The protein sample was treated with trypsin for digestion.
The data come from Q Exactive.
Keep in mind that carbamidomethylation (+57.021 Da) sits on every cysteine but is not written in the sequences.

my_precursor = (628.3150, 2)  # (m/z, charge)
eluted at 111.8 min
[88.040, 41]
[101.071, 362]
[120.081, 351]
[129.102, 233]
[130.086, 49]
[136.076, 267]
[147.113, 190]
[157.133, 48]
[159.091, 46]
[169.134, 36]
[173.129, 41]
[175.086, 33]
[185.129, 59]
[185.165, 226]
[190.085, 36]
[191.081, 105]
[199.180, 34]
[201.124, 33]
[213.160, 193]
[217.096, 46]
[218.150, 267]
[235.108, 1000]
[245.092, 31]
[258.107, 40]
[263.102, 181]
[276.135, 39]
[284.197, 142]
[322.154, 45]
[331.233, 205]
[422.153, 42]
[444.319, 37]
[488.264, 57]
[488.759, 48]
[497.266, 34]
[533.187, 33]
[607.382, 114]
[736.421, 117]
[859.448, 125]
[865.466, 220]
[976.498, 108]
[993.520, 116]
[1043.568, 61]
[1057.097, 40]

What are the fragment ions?
147.113 [y1 +K], 218.150 [y2 +A], 331.233 [y3 +I], 444.319 [y4 +I], 607.382 [y5 +Y], 736.421 [y6 +E], 865.466 [y7 +E], 993.520 [y8 +Q], 497.266 [y8^2], 263.102 [b2 +DF], 129.102 [y1-H2O], 130.086 [y1-NH3], 201.124 [y2-NH3], 976.498 [y8-NH3], 488.264 [y8-H2O^2], 488.759 [y8-NH3^2], 245.092 [b2-H2O], 88.040 [a1], 235.108 [a2], 157.133 [internal IA-CO], 185.129 [internal IA], 258.107 [internal QE], 276.135 [internal FQ], 422.153 [internal EEY], 101.071 [Q immonium], 120.081 [F immonium], 136.076 [Y immonium]

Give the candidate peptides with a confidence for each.
DFQEEYIIAK
Estimated probability: 99%

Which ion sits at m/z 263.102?
Ion b2 is the peak at m/z 263.102: the first 2 residues (DF), charge 1+.

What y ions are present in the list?
y1, y2, y3, y4, y5, y6, y7 and y8.

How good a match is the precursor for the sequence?
Theory gives m/z 628.3139; the error is then +1.8 ppm.

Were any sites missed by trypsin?
Zero missed sites.